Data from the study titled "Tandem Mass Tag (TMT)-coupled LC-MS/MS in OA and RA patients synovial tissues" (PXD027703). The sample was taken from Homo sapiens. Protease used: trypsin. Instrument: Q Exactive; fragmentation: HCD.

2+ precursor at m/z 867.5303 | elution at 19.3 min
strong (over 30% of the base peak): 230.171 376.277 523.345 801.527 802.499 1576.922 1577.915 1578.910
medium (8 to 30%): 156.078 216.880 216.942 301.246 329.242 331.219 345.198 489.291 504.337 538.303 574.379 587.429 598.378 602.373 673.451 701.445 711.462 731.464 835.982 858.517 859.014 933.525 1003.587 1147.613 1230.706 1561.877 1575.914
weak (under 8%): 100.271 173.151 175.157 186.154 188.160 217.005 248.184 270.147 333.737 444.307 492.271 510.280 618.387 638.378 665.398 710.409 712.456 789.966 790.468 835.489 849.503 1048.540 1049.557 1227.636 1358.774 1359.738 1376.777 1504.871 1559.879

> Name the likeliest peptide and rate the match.
(+229.16)-K(+229.16)VDSDLNQK(+229.16)
Match probability: 0.90
Alternatives: none

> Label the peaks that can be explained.
230.17 whole tag, 376.28 y1, 504.34 y2, 587.43 b1, 731.46 y4, 801.53 b3, 858.52 parent-18^2+, 859.01 parent-17^2+, 933.53 y6, 1003.59 b5, 1147.61 y8, 1230.71 b7, 1358.77 b8

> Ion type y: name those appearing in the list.
y1, y2, y4, y6 and y8.

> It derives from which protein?
Periplakin (PPL, O60437), residues 338 to 346.